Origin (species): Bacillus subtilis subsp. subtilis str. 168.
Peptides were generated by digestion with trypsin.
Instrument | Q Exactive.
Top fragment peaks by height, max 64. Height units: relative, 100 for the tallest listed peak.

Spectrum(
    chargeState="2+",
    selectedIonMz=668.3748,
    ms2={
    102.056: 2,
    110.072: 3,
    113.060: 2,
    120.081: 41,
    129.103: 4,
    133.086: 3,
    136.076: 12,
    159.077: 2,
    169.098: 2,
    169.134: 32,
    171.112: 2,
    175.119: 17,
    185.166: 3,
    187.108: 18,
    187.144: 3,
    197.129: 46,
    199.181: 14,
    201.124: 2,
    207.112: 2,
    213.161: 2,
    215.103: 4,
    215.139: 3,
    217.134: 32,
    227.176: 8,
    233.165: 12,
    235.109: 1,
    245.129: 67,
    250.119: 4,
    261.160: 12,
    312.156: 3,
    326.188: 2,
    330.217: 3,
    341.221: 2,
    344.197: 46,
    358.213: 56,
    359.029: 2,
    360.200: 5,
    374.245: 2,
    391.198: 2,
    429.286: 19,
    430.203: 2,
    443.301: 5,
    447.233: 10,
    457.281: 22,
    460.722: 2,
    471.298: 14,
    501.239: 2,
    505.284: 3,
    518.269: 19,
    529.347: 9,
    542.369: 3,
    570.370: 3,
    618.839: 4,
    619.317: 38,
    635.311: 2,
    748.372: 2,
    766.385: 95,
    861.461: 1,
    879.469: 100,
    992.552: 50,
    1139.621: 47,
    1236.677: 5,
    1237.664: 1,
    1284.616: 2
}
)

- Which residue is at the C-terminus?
  Arginine, symbol R.

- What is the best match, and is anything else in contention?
  VPFIIFTASGGAR
Confidence: 0.99

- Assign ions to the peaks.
  879.469: y9; 766.385: y8; 245.129: int PF; 358.213: int PFI; 992.552: y10; 1139.621: y11; 197.129: b2; 344.197: b3; 120.081: imm F; 619.317: y7; 217.134: int PF-CO; 169.134: a2; 457.281: b4; 429.286: a4; 518.269: y6; 175.119: y1; 471.298: int PFII; 199.181: int II-CO; 261.160: int FI; 233.165: int FI-CO; 447.233: y5; 227.176: int II; 360.200: y4; 1236.677: y12; 618.839: y12(2+); 542.369: a5; 570.370: b5; 326.188: b3-H2O; 748.372: y8-H2O; 159.077: int AS; 374.245: int FII; 430.203: y5-NH3; 501.239: y6-NH3; 861.461: y9-H2O

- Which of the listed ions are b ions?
  b2, b3, b4 and b5.

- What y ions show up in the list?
  y1, y4, y5, y6, y7, y8, y9, y10, y11 and y12.

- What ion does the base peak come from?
  The identity of the m/z 879.469 peak is y9: the last 9 residues (IFTASGGAR), charge 1+.